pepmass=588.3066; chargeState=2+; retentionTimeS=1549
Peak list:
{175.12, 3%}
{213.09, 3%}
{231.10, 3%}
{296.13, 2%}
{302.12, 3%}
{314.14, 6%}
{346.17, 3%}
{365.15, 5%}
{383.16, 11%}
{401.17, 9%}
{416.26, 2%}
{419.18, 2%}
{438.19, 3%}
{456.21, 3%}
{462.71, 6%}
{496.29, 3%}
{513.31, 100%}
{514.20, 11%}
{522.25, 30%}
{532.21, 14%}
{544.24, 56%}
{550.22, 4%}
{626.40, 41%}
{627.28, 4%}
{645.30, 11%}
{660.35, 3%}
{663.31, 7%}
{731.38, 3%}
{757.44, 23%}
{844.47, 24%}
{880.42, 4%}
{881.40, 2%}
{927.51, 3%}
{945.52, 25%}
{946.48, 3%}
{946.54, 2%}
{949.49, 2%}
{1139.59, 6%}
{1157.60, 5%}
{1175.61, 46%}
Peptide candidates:
  ETTSMLPLQR	99%
Modified residues: none; Molecular formula: C49H86N14O17S; Monoisotopic mass: 1174.6016 Da; Precursor mass error: -2.5 ppm; Explained intensity: 66%; Observed mass: 1174.599 Da; Residues whose order the peaks leave open: E1-T2, L8-Q9
Peaks accounted for:
175.12,y1
416.26,y3
513.31,y4
626.40,y5
757.44,y6
844.47,y7
945.52,y8
231.10,b2
419.18,b4
550.22,b5
663.31,b6
496.29,y4-NH3
927.51,y8-H2O
213.09,b2-H2O
314.14,b3-H2O
401.17,b4-H2O
532.21,b5-H2O
645.30,b6-H2O
1175.61,precursor

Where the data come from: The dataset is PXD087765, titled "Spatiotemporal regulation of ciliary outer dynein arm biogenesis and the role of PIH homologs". The sample was prepared from Trypanosoma brucei. Recorded for this sample: genotype: PIH1D1 RNAi knockdown. Digest: trypsin. Instrument of acquisition: TripleTOF 5600.